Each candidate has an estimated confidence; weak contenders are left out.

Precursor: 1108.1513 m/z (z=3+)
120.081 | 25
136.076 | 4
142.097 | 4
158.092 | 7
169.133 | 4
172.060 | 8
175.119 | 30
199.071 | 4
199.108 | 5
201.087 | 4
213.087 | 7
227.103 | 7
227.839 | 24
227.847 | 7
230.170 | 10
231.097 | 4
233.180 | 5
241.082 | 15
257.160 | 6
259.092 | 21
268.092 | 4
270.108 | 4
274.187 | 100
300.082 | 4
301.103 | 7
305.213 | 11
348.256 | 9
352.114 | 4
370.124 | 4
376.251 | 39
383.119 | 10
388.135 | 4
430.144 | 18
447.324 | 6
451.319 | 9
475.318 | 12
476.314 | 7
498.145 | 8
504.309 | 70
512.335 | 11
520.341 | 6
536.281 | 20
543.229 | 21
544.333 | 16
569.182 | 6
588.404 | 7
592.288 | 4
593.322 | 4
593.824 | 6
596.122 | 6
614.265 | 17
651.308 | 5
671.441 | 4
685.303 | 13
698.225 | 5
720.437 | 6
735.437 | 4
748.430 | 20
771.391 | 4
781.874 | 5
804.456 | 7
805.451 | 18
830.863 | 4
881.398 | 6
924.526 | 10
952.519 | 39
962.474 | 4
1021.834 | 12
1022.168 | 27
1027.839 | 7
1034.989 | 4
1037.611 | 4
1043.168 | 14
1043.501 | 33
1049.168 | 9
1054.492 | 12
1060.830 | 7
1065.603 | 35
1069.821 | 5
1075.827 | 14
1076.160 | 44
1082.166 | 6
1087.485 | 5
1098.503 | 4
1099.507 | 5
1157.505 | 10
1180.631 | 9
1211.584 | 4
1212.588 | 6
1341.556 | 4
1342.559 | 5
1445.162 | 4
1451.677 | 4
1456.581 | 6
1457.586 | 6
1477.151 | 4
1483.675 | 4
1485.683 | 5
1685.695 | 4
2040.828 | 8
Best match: [+304.2071]-AVLM[+15.9949]IRT[+79.9663]PEELDDS[+79.9663]DFETEDFDVR
Chance of being right: 99%
Source protein: Catenin alpha-1 (CTNNA1, P35221) | Residues: 628-651 | Protein's organism: Homo sapiens | Observed mass: 3321.432 Da
Fragment matches:
  120.081 Imm-F
  158.092 y1-NH3
  175.119 y1
  257.160 y2-NH3
  274.187 y2
  305.213 intact tag
  348.256 a1
  376.251 b1
  447.324 a2
  475.318 b2
  536.281 y4
  544.333 b7-H3PO4(2+)
  588.404 b3
  593.322 b7(2+)
  593.824 b7(2+)+i
  651.308 y5
  671.441 b4-CH4SO
  735.437 b4
  881.398 y7
  1157.505 y9
  1341.556 y11-H3PO4
  1342.559 y11-H3PO4+i
  1456.581 y12-H3PO4
  1457.586 y12-H3PO4+i

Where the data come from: The sample comes from Homo sapiens. Protein digestion was performed with trypsin. Fragmentation was done with HCD.